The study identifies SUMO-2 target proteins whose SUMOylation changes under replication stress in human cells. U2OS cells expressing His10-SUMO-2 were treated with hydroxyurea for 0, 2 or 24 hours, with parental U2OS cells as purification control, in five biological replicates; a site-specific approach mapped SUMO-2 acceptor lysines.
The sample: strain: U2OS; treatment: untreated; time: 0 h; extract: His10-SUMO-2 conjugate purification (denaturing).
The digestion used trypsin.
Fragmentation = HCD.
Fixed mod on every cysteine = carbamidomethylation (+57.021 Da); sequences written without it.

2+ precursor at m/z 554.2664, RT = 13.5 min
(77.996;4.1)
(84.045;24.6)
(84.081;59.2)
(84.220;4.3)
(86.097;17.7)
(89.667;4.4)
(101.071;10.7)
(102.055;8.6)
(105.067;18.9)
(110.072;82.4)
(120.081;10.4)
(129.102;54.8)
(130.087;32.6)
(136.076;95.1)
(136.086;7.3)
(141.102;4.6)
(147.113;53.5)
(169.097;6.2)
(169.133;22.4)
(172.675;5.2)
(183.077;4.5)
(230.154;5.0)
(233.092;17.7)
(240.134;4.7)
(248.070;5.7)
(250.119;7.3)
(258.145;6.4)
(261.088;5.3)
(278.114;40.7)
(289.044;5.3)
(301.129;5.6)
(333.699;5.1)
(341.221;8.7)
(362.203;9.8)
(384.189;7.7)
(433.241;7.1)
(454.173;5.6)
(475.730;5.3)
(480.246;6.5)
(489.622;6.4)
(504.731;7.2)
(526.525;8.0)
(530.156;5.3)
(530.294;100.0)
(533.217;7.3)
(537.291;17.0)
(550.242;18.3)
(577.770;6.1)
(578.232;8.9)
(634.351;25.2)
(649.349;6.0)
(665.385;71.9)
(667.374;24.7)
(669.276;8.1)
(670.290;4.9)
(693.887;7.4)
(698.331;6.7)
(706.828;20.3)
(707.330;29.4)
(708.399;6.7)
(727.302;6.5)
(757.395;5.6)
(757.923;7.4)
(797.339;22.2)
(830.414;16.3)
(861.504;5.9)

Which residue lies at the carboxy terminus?
Lysine, written K.

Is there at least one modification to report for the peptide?
No reportable modification.

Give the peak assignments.
- y5+, 530.29
- imm Y, 136.08
- imm H, 110.07
- imm K-NH3, 84.08
- y1-H2O+, 129.10
- y1+, 147.11
- b2+, 278.11
- y1-NH3+, 130.09
- imm Q-NH3, 84.05
- a4+, 550.24
- y7+, 830.41
- imm Q, 101.07
- y3+, 362.20
- b4+, 578.23
- internal PASQ, 384.19
- a2+, 250.12
- y4+, 433.24
- y2-NH3+, 258.15
- internal PA, 169.10
- internal YH, 301.13
- b2-NH3+, 261.09
- internal PA-CO, 141.10

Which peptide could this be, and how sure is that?
YNYHPASQK
ID confidence: high

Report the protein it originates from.
Zinc finger and BTB domain-containing protein 8A (ZBTB8A, Q96BR9), residues 183 to 191.

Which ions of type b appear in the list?
b2 and b4.